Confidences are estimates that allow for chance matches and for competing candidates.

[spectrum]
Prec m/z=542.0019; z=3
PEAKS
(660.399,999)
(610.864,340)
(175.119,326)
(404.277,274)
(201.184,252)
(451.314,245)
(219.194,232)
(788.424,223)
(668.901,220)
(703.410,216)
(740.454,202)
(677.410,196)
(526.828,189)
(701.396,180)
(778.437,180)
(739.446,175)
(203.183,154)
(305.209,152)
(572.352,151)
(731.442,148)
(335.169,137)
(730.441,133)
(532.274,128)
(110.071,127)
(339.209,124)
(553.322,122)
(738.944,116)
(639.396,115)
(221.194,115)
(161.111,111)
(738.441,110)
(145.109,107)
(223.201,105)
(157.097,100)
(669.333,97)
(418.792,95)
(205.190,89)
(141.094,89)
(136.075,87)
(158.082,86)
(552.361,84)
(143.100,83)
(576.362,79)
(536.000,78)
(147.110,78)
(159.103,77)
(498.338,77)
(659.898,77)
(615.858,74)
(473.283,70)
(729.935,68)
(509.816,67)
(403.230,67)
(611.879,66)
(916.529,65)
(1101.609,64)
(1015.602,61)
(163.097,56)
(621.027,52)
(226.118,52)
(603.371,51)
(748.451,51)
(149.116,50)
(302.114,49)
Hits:
  (itraq8)-VK(itraq8)SEVANLR	0.99
Calculated monoisotopic mass: 1622.9929 Da
Intensity explained: 41%
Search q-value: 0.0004
Protein: Uncharacterized protein (PTTT1_LOCUS39755, A0A8J9X7Y4)
Peaks accounted for: 660.399 [b7-NH3++]; 610.864 [y8++]; 175.119 [y1]; 404.277 [b1]; 788.424 [y7]; 668.901 [b7++]; 526.828 [b4++]; 701.396 [y6]; 305.209 [tag ion]; 572.352 [y5]; 418.792 [b2++]; 576.362 [b5++]; 536.000 [prec-H2O+++]; 659.898 [b7-H2O++]; 473.283 [y4]; 611.879 [b6++]; 603.371 [b6-NH3++]; 748.451 [internal K(itraq8)SEV]

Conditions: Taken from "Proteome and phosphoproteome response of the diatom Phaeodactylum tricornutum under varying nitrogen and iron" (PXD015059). The sample is from Phaeodactylum tricornutum. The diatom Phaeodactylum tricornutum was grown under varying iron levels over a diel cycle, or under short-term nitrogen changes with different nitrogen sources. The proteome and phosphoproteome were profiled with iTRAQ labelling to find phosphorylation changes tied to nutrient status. Conditions of this sample: material: cells. Protease for the digest: trypsin. Data acquired on LTQ Orbitrap Velos.